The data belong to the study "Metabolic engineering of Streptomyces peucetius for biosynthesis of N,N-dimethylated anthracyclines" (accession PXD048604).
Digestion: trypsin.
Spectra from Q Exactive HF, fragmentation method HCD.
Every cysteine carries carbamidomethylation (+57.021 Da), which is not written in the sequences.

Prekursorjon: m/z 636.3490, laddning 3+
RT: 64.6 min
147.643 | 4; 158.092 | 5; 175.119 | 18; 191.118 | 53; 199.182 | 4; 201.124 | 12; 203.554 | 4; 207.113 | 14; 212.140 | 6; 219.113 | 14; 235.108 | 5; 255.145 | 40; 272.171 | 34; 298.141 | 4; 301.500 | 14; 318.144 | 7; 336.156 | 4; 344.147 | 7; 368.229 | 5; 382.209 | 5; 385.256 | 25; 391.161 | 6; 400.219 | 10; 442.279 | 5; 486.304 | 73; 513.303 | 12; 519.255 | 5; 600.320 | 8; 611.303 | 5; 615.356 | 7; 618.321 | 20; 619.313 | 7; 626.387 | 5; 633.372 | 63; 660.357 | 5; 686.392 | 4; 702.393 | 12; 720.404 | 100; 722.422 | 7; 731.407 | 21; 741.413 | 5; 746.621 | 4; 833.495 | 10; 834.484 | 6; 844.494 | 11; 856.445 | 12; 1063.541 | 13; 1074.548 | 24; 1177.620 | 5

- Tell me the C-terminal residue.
  Arginine (R).

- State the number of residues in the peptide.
  Peptide length = 17 residues.

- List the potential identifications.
  AFGDKVLIDDLSFTLPR - 99%

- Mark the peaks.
    158.092 y1-NH3
  175.119 y1
  191.118 a2
  201.124 LS internal
  207.113 SF-CO internal
  219.113 b2
  235.108 SF internal
  255.145 y2-NH3
  272.171 y2
  318.144 SFT-H2O internal
  336.156 SFT internal
  344.147 IDD internal
  368.229 y3-NH3
  385.256 y3
  391.161 b4
  400.219 GDKV internal
  486.304 y4
  519.255 b5
  600.320 b6-H2O
  615.356 y5-H2O
  618.321 b6
  633.372 y5
  702.393 y6-H2O
  720.404 y6
  731.407 b7
  833.495 y7
  844.494 b8
  1063.541 y9
  1074.548 b10

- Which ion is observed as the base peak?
  m/z 720.404 is due to y6, that is, the last 6 residues (SFTLPR), charge 1+.

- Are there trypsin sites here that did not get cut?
  Cleavage did not occur after K5; the total is 1.

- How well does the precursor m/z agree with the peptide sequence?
  Compared with the calculated m/z (636.3473), the error amounts to +2.7 ppm.

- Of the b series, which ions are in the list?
  b2, b4, b5, b6, b7, b8 and b10.